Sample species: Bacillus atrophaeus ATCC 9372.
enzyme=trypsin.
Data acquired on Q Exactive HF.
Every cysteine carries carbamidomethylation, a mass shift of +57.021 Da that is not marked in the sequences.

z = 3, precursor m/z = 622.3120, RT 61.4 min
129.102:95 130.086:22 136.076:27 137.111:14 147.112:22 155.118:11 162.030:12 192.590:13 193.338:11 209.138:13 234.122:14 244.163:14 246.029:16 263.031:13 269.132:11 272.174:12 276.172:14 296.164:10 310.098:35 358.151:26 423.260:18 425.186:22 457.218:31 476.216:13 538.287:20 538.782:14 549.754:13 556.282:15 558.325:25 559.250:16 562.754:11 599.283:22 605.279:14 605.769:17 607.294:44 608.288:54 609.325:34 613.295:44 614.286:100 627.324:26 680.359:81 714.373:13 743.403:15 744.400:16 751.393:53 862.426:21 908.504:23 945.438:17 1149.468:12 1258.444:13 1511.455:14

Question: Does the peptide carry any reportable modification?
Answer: No, none to report.

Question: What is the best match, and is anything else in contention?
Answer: GYHVVASTGNQAAADYLK
Confidence: 0.99

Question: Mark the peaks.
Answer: y1-18 at 129.102; y1-17 at 130.086; immonium Y at 136.076; y1 at 147.112; y5-18^2 at 296.164; b3 at 358.151; y3 at 423.260; b4 at 457.218; y4 at 538.287; b5 at 556.282; y5 at 609.325; b6 at 627.324; y6 at 680.359; y7 at 751.393; y8-17 at 862.426

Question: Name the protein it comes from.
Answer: Oxidoreductase (BATR1942_02770, A0ABM5LUQ6), residues 175 to 192.

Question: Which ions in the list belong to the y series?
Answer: y1, y3, y4, y5, y6 and y7.

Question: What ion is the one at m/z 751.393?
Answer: The ion y7 accounts for m/z 751.393: the last 7 residues (AAADYLK), charge 1+.

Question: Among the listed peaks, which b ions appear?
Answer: b3, b4, b5 and b6.